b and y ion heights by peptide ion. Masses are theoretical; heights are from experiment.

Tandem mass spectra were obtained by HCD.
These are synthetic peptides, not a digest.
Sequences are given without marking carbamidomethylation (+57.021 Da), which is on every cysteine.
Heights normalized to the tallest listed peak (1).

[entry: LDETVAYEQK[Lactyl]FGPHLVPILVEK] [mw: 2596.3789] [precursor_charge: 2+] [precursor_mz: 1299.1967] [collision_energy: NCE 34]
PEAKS
147.113/0.13 (y1)
229.118/0.43 (b2)
276.155/0.31 (y2)
358.161/0.20 (b3)
375.224/0.38 (y3)
459.209/0.32 (b4)
488.308/0.31 (y4)
558.277/0.09 (b5)
629.314/0.10 (b6)
698.445/1.00 (y6)
797.513/0.17 (y7)
1144.709/0.09 (y10)
1201.730/0.22 (y11)
1348.799/0.21 (y12)
1548.915/0.11 (y13)
1800.880/0.11 (b15)
1806.016/0.13 (y15)
1899.949/0.09 (b16)
1969.079/0.09 (y16)

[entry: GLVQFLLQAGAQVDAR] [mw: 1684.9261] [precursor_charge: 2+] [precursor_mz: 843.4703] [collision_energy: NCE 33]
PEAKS
171.113/0.22 (b2)
175.119/0.23 (y1)
246.156/0.87 (y2)
270.181/0.20 (b3)
361.183/0.14 (y3)
398.240/0.07 (b4)
458.236/0.05 (y9^2)
460.251/0.08 (y4)
545.308/0.12 (b5)
571.320/0.02 (y11^2)
588.310/0.11 (y5)
658.392/0.11 (b6)
659.347/0.11 (y6)
716.369/0.70 (y7)
771.476/0.04 (b7)
787.406/0.67 (y8)
915.464/0.75 (y9)
1028.548/1.00 (y10)
1141.632/0.56 (y11)
1288.701/0.44 (y12)
1416.759/0.13 (y13)
1515.828/0.02 (y14)

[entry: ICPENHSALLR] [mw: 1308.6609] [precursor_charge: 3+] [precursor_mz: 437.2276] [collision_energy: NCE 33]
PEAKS
175.119/1.00 (y1)
274.122/0.18 (b2)
288.203/0.10 (y2)
348.711/0.18 (y6^2)
401.287/0.10 (y3)
405.733/0.19 (y7^2)
470.254/0.13 (y8^2)
472.324/0.28 (y4)
518.780/0.64 (y9^2)
559.356/0.82 (y5)
598.796/0.11 (y10^2)
696.415/0.42 (y6)
810.458/0.47 (y7)
939.501/0.30 (y8)

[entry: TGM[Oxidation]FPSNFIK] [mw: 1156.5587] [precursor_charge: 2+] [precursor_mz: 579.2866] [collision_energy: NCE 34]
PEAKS
147.113/1.00 (y1)
159.076/0.16 (b2)
260.197/0.25 (y2)
306.112/0.42 (b3)
407.265/0.16 (y3)
608.340/0.18 (y5)
705.393/0.89 (y6)
852.461/0.58 (y7)